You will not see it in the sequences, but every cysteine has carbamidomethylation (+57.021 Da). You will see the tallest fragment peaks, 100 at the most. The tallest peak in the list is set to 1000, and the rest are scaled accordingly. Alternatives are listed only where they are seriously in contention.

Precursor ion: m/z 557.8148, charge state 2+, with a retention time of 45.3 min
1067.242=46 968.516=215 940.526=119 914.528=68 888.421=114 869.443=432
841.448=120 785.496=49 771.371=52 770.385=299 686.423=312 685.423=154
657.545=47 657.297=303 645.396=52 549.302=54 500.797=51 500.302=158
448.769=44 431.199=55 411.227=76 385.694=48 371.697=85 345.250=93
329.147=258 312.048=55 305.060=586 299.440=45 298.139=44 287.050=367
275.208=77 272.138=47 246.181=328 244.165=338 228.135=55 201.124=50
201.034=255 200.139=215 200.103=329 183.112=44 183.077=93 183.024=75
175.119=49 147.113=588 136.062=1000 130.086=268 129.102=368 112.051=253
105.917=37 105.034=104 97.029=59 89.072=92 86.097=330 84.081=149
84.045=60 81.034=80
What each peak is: imm E-H2O (84.045), imm K-NH3 (84.081), imm L/I (86.097), y1-H2O (129.102), y1-NH3 (130.086), y1 (147.113), y2 (246.181), b2 (272.138), b5^2 (329.147), y3 (345.250), b6^2 (385.694), y8^2 (500.302), p-NH3^2 (549.302), b5 (657.297), b6 (770.385), a7 (841.448), b7 (869.443), a8 (940.526), b8 (968.516)
Potential peptides:
1. DRQQEIVVK	99%
Precursor error: +0.7 ppm | Neutral mass: 1113.615 Da | Order taken from the database: Q3-E5

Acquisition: The biological material was derived from Staphylococcus aureus. Cytoplasmic protein extracts from cells grown 6 h, trypsin digestion, label-free spectral count nanoLC-MS/MS (TripleTOF 5600 or Q Exactive), in triplicate. Experimental condition: material: cytoplasmic proteins; method: label-free nanoLC-MS/MS. Protease for the digest: trypsin.